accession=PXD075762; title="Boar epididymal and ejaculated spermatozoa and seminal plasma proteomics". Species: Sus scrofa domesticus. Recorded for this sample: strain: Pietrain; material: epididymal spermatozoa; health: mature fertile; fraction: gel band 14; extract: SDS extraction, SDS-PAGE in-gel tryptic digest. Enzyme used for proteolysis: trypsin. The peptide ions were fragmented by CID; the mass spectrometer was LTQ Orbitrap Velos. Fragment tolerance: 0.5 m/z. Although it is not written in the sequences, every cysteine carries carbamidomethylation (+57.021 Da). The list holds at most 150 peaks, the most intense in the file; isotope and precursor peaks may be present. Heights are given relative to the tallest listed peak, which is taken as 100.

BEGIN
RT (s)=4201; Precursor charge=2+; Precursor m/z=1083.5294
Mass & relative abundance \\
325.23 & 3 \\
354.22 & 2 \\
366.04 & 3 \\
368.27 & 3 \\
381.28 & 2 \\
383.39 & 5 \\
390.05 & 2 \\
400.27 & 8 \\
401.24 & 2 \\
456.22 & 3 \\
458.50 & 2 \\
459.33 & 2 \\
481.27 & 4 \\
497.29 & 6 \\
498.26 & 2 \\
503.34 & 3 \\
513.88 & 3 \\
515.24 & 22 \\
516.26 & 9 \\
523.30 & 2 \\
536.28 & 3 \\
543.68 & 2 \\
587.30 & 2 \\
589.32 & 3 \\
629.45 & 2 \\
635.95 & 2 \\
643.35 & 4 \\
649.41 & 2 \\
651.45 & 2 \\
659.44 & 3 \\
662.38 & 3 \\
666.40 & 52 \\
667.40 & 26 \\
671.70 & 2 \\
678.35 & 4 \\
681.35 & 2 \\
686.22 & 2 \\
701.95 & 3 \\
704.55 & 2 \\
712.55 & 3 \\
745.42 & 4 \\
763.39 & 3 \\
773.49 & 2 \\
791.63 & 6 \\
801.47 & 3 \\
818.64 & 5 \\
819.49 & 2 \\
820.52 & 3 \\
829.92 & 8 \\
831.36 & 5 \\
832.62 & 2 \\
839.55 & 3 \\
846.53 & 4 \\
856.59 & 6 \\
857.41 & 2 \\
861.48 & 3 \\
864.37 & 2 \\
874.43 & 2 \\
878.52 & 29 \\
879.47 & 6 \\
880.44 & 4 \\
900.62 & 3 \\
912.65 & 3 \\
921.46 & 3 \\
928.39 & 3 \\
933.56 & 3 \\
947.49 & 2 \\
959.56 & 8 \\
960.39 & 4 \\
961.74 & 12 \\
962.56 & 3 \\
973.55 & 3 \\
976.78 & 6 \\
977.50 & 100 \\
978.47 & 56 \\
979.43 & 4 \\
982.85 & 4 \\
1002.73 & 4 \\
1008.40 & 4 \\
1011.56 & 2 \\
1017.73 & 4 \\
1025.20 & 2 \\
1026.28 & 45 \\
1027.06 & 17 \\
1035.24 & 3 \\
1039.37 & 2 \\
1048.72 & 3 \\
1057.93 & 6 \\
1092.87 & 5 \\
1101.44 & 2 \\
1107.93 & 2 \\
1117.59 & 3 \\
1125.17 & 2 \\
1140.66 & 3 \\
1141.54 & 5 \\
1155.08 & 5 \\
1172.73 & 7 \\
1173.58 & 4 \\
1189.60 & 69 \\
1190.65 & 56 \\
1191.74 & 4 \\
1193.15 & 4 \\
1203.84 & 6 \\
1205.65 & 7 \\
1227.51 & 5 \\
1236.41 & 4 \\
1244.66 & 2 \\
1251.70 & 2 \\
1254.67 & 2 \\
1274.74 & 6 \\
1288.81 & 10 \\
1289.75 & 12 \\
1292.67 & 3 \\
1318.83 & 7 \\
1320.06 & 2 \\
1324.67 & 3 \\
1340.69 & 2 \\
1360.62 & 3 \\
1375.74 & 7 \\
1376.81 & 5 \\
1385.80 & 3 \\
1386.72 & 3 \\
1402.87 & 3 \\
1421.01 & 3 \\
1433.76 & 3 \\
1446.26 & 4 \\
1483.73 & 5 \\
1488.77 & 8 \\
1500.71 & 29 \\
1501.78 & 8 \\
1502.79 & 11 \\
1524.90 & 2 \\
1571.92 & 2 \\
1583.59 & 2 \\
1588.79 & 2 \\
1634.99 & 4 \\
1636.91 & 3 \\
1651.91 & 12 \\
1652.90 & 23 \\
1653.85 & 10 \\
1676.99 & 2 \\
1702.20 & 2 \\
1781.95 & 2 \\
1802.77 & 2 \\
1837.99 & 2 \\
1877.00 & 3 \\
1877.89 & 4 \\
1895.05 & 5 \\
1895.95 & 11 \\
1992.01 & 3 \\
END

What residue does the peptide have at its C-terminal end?
Arginine, written R.

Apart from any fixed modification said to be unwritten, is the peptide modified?
No, none to report.

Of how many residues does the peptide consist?
It has 19 residues.

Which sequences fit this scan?
DRQDYLGLIDVPDSYSGPR 99%

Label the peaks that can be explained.
y9 (977.50), b10 (1189.60), b10 13C (1190.65), y9 13C (978.47), y6 (666.40), y18++ (1026.28), b13 (1500.71), y8 (878.52), y6 13C (667.40), b4 (515.24), b8 (961.74), y15 (1651.91), b11 (1288.81), b4 13C (516.26), b13 13C (1501.78), y9-H2O (959.56), b3 (400.27), y14 (1488.77), y11 (1205.65), y13 (1375.74), y12 (1318.83), b4-H2O (497.29), y8 13C (879.47), b13-NH3 (1483.73), y13 13C (1376.81), b7-NH3 (831.36), y9-H2O 13C (960.39), b5 (678.35), b12 (1385.80), b18 (1992.01), y8-NH3 (861.48), b12 13C (1386.72), a8 (933.56), b8 13C (962.56), a7 (820.52), b6-H2O (773.49), b3 13C (401.24), b16 (1837.99), y6-NH3 (649.41)

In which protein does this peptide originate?
Serine/threonine-protein phosphatase with EF-hands (PPEF1, A0A8D1HS82), residues 95 to 113.

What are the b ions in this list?
b3, b4, b5, b8, b10, b11, b12, b13, b16 and b18.